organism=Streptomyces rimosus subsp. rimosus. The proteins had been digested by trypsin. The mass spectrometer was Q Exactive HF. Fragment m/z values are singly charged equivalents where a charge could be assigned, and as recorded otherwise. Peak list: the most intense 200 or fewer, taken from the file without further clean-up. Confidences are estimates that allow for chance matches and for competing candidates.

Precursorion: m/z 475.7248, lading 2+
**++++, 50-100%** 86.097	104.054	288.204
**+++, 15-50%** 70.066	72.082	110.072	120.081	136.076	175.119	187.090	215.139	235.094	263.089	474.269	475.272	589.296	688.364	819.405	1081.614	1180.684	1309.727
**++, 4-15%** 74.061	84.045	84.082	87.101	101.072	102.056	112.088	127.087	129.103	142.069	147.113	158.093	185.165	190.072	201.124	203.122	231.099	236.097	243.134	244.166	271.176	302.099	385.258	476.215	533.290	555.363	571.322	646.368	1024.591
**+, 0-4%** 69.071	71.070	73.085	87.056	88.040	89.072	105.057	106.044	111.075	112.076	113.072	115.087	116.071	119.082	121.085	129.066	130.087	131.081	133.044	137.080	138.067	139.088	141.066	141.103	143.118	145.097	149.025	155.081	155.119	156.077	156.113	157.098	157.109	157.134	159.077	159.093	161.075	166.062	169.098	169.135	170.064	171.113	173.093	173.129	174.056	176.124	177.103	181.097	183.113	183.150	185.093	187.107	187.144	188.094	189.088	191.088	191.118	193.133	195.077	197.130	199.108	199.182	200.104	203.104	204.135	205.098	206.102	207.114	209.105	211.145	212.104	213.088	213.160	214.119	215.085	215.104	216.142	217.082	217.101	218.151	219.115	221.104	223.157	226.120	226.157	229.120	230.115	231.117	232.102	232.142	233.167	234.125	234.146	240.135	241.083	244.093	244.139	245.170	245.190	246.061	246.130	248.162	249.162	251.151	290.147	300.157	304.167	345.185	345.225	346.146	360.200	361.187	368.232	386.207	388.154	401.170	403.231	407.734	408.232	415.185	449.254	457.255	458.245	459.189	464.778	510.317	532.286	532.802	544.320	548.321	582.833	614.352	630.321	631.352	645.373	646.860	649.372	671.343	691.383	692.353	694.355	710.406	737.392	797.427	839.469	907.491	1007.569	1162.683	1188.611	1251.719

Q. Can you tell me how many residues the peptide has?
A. Residue count: 8.

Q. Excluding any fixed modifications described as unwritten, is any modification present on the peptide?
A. No, there is none to report.

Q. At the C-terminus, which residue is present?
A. R = arginine.

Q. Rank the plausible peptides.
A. MMVDADLR (99%)

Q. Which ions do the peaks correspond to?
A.
  72.08 immonium V
  73.09 immonium V isotope
  86.10 immonium L/I
  87.10 immonium L/I isotope
  88.04 immonium D
  104.05 immonium M
  105.06 immonium M isotope
  112.09 immonium R-NH3
  157.11 y1-H2O
  158.09 y1-NH3
  175.12 y1
  176.12 y1 isotope
  187.11 int. VD-CO
  201.12 int. DL-CO
  203.12 int. MV-CO
  215.10 int. VD
  229.12 int. DL
  231.12 int. MV
  235.09 a2
  236.10 a2 isotope
  263.09 b2
  271.18 y2-NH3
  288.20 y2
  300.16 int. ADL
  302.10 int. DAD
  346.15 int. MVD
  386.21 y3-NH3
  401.17 int. VDAD
  403.23 y3
  415.19 int. DADL
  589.30 y5
  671.34 y6-NH3
  688.36 y6
  819.41 y7

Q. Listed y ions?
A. y1, y2, y3, y5, y6 and y7.

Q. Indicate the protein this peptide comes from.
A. GDP-mannose 4,6-dehydratase (gmd, A0ABY3YSY1), residues 319 to 326.

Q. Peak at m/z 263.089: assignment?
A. Peak at m/z 263.089, assigned b2: the first 2 residues (MM), charge 1+.